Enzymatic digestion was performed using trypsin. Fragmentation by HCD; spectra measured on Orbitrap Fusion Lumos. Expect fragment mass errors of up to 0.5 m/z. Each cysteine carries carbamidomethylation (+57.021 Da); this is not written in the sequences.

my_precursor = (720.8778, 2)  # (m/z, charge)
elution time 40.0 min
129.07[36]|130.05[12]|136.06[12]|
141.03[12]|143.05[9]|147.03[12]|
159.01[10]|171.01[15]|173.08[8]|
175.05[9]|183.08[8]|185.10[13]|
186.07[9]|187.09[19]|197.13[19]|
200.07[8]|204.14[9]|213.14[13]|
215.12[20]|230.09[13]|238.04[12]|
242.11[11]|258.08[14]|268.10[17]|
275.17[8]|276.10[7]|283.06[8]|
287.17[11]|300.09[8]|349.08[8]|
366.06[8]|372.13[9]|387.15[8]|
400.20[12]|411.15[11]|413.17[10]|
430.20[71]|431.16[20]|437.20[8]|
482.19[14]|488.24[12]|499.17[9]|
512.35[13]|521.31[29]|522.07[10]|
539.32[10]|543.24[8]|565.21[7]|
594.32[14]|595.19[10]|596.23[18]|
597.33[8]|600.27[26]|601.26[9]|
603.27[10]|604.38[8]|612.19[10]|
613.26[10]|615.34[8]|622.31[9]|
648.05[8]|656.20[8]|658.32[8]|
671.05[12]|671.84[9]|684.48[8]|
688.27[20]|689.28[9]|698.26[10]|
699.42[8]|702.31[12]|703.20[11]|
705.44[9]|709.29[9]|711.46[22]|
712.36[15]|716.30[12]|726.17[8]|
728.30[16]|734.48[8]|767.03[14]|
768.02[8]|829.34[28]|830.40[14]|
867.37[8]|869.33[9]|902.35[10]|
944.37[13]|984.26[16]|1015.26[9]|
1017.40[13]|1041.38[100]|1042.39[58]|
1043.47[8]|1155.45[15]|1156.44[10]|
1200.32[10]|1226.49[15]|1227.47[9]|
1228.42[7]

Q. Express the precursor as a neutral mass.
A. The neutral mass is 1439.741 Da, from (m/z − 1.00728) × 2.

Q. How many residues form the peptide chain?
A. The peptide is 14 residues long.

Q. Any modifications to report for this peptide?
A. No modification to report.

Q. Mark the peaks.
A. y1+ +R at 175.05; y4+ +PTG at 430.20; y5+ +I at 543.24; y6+ +G at 600.27; y7+ +Q at 728.30; y8+ +T at 829.34; y9+ +D at 944.37; y10+ +P at 1041.38; y10++ at 521.31; y11+ +N at 1155.45; y12+ +A at 1226.49; b2+ +IT at 215.12; b4+ +AN at 400.20; b6+ +PD at 612.19; y4-NH3+ at 413.17; b2-H2O+ at 197.13; b3-H2O+ at 268.10; a2+ at 187.09; a3+ at 258.08; a4+ at 372.13; y4+ isotope at 431.16; y6+ isotope at 601.26; y8+ isotope at 830.40; y10+ isotope at 1042.39; y11+ isotope at 1156.44; y12+ isotope at 1227.47

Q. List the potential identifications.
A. ITANPDTQGIPTGR (0.99)

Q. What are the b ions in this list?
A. b2, b4 and b6.

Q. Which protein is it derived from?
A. Sortilin-related receptor (A0A913YJY4), residues 736 to 749.

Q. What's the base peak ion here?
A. m/z 1041.38: y10+, the last 10 residues (PDTQGIPTGR), charge 1+.

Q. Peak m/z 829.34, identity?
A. The peak at m/z 829.34 is assigned to y8+, which represents the last 8 residues (TQGIPTGR), charge 1+.